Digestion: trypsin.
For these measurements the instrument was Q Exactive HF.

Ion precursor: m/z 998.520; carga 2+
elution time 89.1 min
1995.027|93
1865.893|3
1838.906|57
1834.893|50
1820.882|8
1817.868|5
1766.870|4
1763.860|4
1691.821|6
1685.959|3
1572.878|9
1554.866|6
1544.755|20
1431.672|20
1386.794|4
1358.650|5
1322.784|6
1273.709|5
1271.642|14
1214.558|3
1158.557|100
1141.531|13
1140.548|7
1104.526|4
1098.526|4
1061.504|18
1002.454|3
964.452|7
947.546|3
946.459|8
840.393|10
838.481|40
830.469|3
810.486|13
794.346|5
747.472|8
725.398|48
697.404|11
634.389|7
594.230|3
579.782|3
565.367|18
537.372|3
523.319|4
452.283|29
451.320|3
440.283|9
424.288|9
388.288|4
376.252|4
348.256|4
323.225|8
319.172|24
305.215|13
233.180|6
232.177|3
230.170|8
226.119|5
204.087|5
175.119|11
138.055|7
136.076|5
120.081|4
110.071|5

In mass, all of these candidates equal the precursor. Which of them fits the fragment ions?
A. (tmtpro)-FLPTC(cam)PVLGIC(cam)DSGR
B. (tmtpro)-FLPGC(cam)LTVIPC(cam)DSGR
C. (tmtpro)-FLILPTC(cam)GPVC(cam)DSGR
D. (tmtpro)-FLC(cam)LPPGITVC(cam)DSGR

Option D: (tmtpro)-FLC(cam)LPPGITVC(cam)DSGR. Series b and y, matched ions: 7 for A, 7 for B, 7 for C and 15 for D.

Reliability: confident
Assigned peaks: y11 = 1158.557, b3 = 725.398, b4 = 838.481, b1 = 452.283, y3 = 319.172, y14 = 1544.755, y13 = 1431.672, y10 = 1061.504, b2 = 565.367, y12 = 1271.642, whole tag = 305.215, a4 = 810.486, y11-NH3 = 1141.531, y1 = 175.119, a3 = 697.404, a1 = 424.288, y11-H2O = 1140.548, y9 = 964.452, y7 = 794.346, imm. F = 120.081, y11++ = 579.782, y5 = 594.230, a2 = 537.372